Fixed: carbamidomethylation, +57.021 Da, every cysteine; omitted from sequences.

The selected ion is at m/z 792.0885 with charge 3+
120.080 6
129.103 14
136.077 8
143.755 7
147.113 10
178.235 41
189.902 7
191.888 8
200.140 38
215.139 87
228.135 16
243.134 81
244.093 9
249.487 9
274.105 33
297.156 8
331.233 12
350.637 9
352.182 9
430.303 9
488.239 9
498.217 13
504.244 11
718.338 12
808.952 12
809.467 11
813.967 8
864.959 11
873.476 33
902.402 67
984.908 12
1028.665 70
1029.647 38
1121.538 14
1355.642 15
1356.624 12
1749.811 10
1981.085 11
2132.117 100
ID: LESGEIENDGSSKPILQFVAIK, probability 0.90
Calculated mass: 2373.2428 Da
Intensity explained: 48%
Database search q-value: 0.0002
Protein's organism: Trichoplusia ni
Residues whose order the peaks leave open: L1-E2, S3-I6, N8-F18, A20-I21
Peak identities:
mz,ion
2132.117,y20+
215.139,a2+
243.134,b2+
274.105,int ESG
873.476,y16++
129.103,y1-H2O+
498.217,b5-H2O+
808.952,y15++
331.233,y3+
864.959,y16-NH3++
147.113,y1+
430.303,y4+
244.093,int EN
120.080,immonium F

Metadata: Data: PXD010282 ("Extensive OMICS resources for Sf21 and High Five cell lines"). The study's record names Spodoptera frugiperda and Trichoplusia ni. The sample: strain: High Five; material: cells; extract: tryptic peptides, high pH reversed-phase prefractionated; method: MaxQuant Andromeda peak list, HCD FTMS. Proteolysis was carried out with trypsin. The software merged each recognised isotope cluster into one peak at charge 1.